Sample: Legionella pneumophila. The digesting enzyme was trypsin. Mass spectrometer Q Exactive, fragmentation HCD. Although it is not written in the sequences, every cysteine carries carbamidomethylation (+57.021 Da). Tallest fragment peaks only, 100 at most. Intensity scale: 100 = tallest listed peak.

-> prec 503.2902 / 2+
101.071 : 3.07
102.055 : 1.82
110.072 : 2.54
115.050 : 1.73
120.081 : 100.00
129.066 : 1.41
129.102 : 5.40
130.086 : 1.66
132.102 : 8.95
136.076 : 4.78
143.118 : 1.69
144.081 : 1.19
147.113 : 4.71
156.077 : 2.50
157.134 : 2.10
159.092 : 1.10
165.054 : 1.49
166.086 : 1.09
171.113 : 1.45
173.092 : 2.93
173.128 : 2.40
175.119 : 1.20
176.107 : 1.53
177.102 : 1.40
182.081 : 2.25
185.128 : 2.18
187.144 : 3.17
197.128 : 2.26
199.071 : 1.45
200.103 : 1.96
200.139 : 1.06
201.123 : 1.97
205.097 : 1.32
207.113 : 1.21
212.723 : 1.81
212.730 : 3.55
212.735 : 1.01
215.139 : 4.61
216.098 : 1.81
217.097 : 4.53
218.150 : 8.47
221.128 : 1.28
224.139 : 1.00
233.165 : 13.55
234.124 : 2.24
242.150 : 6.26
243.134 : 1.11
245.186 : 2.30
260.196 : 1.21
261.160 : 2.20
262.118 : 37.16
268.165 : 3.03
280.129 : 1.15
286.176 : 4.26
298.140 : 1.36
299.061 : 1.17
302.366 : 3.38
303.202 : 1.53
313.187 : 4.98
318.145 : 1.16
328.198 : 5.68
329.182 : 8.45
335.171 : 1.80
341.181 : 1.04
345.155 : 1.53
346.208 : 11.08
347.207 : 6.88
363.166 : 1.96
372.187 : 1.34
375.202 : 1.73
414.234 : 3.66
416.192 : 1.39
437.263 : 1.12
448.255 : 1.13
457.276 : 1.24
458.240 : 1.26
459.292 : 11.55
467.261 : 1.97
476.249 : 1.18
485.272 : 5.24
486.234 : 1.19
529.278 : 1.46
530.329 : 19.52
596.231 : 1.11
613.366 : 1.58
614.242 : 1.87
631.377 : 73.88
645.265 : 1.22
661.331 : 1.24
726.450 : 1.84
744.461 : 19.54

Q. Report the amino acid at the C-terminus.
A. It is lysine (K).

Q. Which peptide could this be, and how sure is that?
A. GGFITAIQAK, probability 0.99

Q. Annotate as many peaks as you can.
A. 147.113 y1 | 218.150 y2 | 346.208 y3 | 459.292 y4 | 530.329 y5 | 631.377 y6 | 744.461 y7 | 115.050 b2 | 262.118 b3 | 375.202 b4 | 476.249 b5 | 129.102 y1-H2O | 130.086 y1-NH3 | 200.139 y2-H2O | 201.123 y2-NH3 | 328.198 y3-H2O | 329.182 y3-NH3 | 613.366 y6-H2O | 726.450 y7-H2O | 437.263 y8-H2O(2+) | 458.240 b5-H2O | 529.278 b6-H2O | 234.124 a3 | 347.207 a4 | 448.255 a5 | 157.134 internal AI-CO | 173.092 internal TA | 177.102 internal GF-CO | 185.128 internal AI | 187.144 internal IT-CO | 197.128 internal IT-H2O | 200.103 internal QA | 205.097 internal GF | 215.139 internal IT | 233.165 internal FI-CO | 242.150 internal IQ | 261.160 internal FI | 268.165 internal ITA-H2O | 286.176 internal ITA | 313.187 internal AIQ | 414.234 internal TAIQ | 101.071 immonium Q | 120.081 immonium F

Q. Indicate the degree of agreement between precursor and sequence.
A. Calculation gives m/z 503.2900, hence an error of +0.4 ppm.

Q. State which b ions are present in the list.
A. b2, b3, b4 and b5.

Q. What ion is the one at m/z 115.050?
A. m/z 115.050 represents b2, namely the first 2 residues (GG), charge 1+.

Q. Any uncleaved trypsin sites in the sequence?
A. Zero missed sites.